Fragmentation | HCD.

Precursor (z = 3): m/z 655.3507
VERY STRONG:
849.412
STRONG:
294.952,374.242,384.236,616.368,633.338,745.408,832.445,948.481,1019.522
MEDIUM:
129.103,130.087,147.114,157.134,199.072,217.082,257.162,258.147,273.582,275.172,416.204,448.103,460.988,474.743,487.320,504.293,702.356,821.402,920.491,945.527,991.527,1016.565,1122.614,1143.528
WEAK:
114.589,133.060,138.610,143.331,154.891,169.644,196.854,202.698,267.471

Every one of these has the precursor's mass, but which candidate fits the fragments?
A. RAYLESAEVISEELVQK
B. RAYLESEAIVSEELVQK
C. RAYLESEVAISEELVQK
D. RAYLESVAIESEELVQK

The answer is RAYLESEVAISEELVQK, option C. b and y ions matched in the spectrum: 11 for A, 10 for B, 15 for C and 9 for D.

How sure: firm, 99%
Peak labels: 129.103 = y1-H2O, 130.087 = y1-NH3, 147.114 = y1, 199.072 = ES-H2O internal, 217.082 = ES internal, 257.162 = y2-H2O, 258.147 = y2-NH3, 275.172 = y2, 374.242 = y3, 416.204 = b7-H2O(2+), 474.743 = b8(2+), 487.320 = y4, 504.293 = b4, 616.368 = y5, 633.338 = b5, 702.356 = b6-H2O, 745.408 = y6, 832.445 = y7, 849.412 = b7, 920.491 = a8, 945.527 = y8, 948.481 = b8, 991.527 = a9, 1016.565 = y9, 1019.522 = b9